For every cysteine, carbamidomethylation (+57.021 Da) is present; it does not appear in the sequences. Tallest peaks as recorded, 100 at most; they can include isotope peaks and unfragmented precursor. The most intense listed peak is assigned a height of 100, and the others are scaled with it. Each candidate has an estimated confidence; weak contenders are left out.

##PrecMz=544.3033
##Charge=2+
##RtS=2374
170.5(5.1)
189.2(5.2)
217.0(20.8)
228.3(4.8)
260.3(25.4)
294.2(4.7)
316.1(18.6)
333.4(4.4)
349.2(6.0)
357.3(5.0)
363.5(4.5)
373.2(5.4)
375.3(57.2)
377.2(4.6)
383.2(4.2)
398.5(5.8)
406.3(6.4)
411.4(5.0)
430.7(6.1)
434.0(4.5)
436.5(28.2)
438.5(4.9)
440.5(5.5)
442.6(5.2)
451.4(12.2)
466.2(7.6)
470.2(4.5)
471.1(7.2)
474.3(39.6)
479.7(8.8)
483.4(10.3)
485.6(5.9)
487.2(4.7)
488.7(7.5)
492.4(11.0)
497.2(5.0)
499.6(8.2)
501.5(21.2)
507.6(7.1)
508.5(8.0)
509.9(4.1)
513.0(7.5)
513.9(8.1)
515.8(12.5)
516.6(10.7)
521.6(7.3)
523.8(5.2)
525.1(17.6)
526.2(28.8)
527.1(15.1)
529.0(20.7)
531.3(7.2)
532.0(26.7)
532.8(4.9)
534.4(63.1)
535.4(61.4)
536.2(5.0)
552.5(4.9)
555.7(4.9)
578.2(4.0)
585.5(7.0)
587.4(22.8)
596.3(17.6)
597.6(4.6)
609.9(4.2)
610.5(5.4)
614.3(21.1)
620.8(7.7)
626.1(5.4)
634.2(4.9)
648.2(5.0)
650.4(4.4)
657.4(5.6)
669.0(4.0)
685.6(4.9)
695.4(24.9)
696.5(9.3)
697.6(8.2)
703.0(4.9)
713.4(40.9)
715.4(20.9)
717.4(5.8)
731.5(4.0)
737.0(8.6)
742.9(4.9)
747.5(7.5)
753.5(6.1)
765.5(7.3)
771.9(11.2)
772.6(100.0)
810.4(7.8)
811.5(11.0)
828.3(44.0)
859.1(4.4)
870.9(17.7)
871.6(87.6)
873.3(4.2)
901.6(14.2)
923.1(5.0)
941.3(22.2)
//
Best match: TDVGQLVDLK (prob. 99%)
Modifications: none
Monoisotopic mass: 1086.5921 Da
Mass error: -0.0 ppm
Bonds covered: 7 of 9
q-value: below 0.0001
Precursor neutral mass: 1086.592 Da
Annotation:
m/z 772.6: y7
m/z 871.6: y8
m/z 375.3: y3
m/z 828.3: b8
m/z 713.4: b7
m/z 474.3: y4
m/z 436.5: y8(2+)
m/z 260.3: y2
m/z 695.4: b7-H2O
m/z 587.4: y5
m/z 614.3: b6
m/z 715.4: y6
m/z 217.0: b2
m/z 316.1: b3
m/z 596.3: b6-H2O
m/z 811.5: b8-NH3
m/z 483.4: b5-H2O
m/z 696.5: b7-H2O isotope
m/z 810.4: b8-H2O
m/z 373.2: b4
m/z 189.2: a2

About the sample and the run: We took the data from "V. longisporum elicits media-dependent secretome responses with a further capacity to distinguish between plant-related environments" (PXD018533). The sample was obtained from Verticillium longisporum. The sample: strain: Vl43; material: culture supernatant (exoproteome); medium: simulated xylem medium; time: 4 days in test medium after 4 days pre-culture. Peptides were generated by digestion with trypsin. For these measurements the instrument was LTQ Orbitrap Velos and fragmentation was done by CID. Fragment tolerance: 0.5 m/z.